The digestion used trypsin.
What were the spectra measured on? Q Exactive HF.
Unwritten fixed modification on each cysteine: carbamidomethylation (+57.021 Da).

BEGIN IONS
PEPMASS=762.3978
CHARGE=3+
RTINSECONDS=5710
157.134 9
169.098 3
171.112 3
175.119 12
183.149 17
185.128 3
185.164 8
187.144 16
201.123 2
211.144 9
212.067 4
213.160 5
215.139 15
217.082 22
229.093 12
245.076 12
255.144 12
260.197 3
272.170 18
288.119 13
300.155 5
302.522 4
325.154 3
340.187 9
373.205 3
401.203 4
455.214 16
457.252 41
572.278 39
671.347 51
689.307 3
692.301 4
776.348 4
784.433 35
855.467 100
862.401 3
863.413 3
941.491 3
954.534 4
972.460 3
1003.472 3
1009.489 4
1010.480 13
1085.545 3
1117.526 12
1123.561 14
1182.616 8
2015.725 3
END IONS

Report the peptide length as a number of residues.
Its length is 21 residues.

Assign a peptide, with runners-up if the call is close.
LTPLEDSFSINNVALVDGQPR, near certain, 99%

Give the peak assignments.
mz,ion
157.134,int AL-CO
171.112,int VA
175.119,y1
183.149,int PL-CO
185.128,int AL
185.164,int LV-CO
187.144,a2
201.123,int SI
211.144,int PL
213.160,int LV
215.139,b2
217.082,int ED-CO
229.093,int NN
245.076,int ED
255.144,y2-NH3
272.170,y2
340.187,int PLE
455.214,int PLED
457.252,y4
572.278,y5
671.347,y6
784.433,y7
855.467,y8
954.534,y9
972.460,b9-H2O
1085.545,b10-H2O
1182.616,y11

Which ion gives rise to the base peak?
That's y8 at m/z 855.467, in other words the last 8 residues (ALVDGQPR), charge 1+.

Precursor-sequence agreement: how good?
We calculate m/z 762.3973, so the error is +0.7 ppm.

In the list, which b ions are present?
b2.